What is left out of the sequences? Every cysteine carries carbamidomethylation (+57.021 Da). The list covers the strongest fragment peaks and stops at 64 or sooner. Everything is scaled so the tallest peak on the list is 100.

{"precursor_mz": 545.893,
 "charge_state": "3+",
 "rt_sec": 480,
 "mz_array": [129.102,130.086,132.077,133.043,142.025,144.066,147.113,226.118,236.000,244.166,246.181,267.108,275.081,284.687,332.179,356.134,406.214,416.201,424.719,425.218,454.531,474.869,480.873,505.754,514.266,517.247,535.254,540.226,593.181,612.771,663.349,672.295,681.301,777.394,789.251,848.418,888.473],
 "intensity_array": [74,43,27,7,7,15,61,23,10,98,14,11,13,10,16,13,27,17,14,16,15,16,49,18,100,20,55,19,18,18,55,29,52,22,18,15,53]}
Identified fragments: y1 +K 147.113, y2 +V 246.181, y3 +C 406.214, y4 +E 535.254, y5 +K 663.349, y5 2+ 332.179, y6 +N 777.394, y7 2+ +A 424.719, y10 2+ +TCD 612.771, y11 2+ +H 681.301, b2 +NC 275.081, y1-H2O 129.102, y1-NH3 130.086, y4-H2O 517.247, y7-NH3 2+ 416.201, y11-H2O 2+ 672.295, immonium C(cam) 133.043
First choice: NCHTCDANKECVK - very high, 99%
Chemical formula: C62H102N22O24S3
Explained intensity: 49%
Backbone bonds with an ion: 9 of 12
From protein: Integrin beta subunit tail domain-containing protein (MEDL_53669, A0A8S3UGM4)
Location: 160-172
Protein's organism: Mytilus edulis
Neutral mass: 1634.657 Da
Order not shown by the fragments: N1-C2, T4-D6

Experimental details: The sample material stems from Mytilus edulis. The sample: material: digestive gland mitochondria; extract: phosphoprotein enrichment; treatment: hypoxia-reoxygenation (10 min anoxia, 15 min reoxygenation). The proteins were cleaved with trypsin. The instrument in this experiment was Q Exactive.